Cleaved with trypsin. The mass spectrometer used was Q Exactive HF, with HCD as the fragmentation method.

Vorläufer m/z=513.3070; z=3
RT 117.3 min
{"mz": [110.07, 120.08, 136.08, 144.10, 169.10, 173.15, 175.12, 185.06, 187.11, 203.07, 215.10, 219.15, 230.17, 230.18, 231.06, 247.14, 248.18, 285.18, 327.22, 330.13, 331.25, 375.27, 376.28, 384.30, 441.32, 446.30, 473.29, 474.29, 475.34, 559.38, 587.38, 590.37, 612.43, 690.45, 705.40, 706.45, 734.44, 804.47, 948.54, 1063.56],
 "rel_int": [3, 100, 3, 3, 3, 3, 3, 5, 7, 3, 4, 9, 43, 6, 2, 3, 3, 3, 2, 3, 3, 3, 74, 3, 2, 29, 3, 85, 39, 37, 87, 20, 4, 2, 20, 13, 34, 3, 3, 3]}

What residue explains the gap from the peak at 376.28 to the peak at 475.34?
The gap comes to 99.06. The residue that fits is valine (V), residue mass 99.07.

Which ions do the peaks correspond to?
immonium F at 120.08, VD-CO internal at 187.11, DD-CO internal at 203.07, VD internal at 215.10, FV-CO internal at 219.15, intact tag at 230.17, DD internal at 231.06, FV internal at 247.14, b1 at 327.22, VDD internal at 330.13, y1 at 376.28, a2 at 446.30, b2 at 474.29, y2 at 475.34, a3 at 559.38, b3 at 587.38, y3 at 590.37, y4 at 705.40, a4 at 706.45, b4 at 734.44, y5 at 804.47, b6 at 948.54, b7 at 1063.56

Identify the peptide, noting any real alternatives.
(tmt)-PFIFVDDVK(tmt) (99%)

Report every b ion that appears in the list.
b1, b2, b3, b4, b6 and b7.